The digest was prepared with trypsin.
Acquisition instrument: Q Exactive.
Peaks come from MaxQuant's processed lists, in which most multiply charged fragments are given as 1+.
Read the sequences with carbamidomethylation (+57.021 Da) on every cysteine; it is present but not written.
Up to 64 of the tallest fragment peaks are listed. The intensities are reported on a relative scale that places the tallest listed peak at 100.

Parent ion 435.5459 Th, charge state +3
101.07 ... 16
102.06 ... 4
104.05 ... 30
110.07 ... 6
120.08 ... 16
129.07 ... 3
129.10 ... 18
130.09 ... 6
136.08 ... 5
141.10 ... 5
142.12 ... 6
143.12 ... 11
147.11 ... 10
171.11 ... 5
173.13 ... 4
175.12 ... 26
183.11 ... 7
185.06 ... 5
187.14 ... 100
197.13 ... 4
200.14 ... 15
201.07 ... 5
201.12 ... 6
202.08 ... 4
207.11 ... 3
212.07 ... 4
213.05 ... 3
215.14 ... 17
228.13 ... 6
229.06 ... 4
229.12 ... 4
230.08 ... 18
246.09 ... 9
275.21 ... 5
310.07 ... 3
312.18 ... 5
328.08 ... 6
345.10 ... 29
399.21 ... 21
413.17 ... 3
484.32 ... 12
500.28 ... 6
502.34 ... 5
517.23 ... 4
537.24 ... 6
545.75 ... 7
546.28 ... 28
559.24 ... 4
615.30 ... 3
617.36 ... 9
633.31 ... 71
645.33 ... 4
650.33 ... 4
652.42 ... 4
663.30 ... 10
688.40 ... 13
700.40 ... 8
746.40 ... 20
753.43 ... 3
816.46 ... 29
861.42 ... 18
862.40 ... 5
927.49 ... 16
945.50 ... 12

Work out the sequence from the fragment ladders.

Charge 3+ and m/z 435.5459 put the neutral mass of the precursor at 1303.616 Da.

Take water plus a proton (19.018) as the start and read the y series from the C-terminus:
y1 175.12: +156.10 = R
y2 312.18: +137.06 = H
y3 399.21: +87.03 = S
y4 546.28: +147.07 = F
y5 633.31: +87.03 = S
y6 746.40: +113.09 = L/I
y7 861.42: +115.02 = D
Intact peptide (MH+) less the final y ion: 443.20 = an open gap

Starting from a proton (1.007), the b series reads from the N-terminus:
b2 215.14: +214.13 = perhaps L/I + T (order unknown)
b? 559.24: +344.10 = an open gap

Given the precursor mass, the b ion at 215.14 and the y ion at 861.42 break bonds that are 229.07 apart: perhaps D + N (order unknown)

Combined: (214.13 Da)(229.07 Da)DLSFSHR. These steps give only the mass of each gap. Each L may be isoleucine.

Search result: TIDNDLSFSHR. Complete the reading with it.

214.13 Da is TI, whose residues add up to 214.132.
229.07 Da is DN, whose residues add up to 229.070.
Its calculated mass is 1303.616 Da, and the precursor gives 1303.616.

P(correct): 99%
Ions assigned: 187.14 -> a2, 633.31 -> y5, 345.10 -> internal DND, 546.28 -> y4, 175.12 -> y1, 399.21 -> y3, 746.40 -> y6, 861.42 -> y7, 230.08 -> internal DN, 215.14 -> b2, 120.08 -> imm F, 183.11 -> internal LS-H2O, 545.75 -> y9²⁺, 110.07 -> imm H, 201.12 -> internal LS, 537.24 -> y9-NH3²⁺, 312.18 -> y2, 559.24 -> b5, 197.13 -> b2-H2O, 229.12 -> internal ID, 202.08 -> internal DN-CO, 173.13 -> internal LS-CO, 615.30 -> y5-H2O